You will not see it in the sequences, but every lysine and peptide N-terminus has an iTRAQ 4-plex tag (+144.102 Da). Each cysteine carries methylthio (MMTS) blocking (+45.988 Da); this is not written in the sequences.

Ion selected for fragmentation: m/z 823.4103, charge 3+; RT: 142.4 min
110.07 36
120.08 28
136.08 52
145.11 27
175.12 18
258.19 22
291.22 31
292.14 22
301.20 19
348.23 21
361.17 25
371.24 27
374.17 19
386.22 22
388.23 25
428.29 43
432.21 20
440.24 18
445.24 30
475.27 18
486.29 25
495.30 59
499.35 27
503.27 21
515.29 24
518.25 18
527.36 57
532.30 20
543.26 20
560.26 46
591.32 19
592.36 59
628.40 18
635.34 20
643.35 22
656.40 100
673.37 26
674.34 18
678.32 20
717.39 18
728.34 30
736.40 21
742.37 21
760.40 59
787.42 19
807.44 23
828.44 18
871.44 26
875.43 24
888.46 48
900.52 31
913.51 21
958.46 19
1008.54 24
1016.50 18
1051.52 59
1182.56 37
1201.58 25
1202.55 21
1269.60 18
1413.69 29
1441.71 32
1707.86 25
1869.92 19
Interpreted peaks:
mz,ion
175.12,y1
432.21,y4
673.37,y6
760.40,y7
888.46,y8
1051.52,y9
1182.56,y10
258.19,b1
527.36,b4
656.40,b5
900.52,b7
543.26,y5-17
871.44,y8-17
374.17,int EPF
120.08,F immonium
136.08,Y immonium
Likeliest peptide: IIGVEPFEADAMYQSLQAGER
ID confidence: 0.99
Chemical formula: C106[13C]3H170N27[15N]O35S | Calculated mass: 2467.2175 Da | Cleavages seen: 11 of 20 | Species: Acidithiobacillus ferrooxidans | Observed mass: 2467.209 Da | Residues the ladder does not order: I2-V4, P6-F7, E8-A11, L16-Q17, A18-E20

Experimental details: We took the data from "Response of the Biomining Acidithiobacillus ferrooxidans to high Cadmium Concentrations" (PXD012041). Organism of origin: Acidithiobacillus ferrooxidans ATCC 53993. Recorded for this sample: strain: ATCC 53993; material: cells; itraq mix: control (114), adapted to 100 mM CdSO4 (115), 60 min shock in 75 mM CdSO4 (116). Protein cleavage by trypsin. The mass spectrometer used for acquisition was TripleTOF 5600.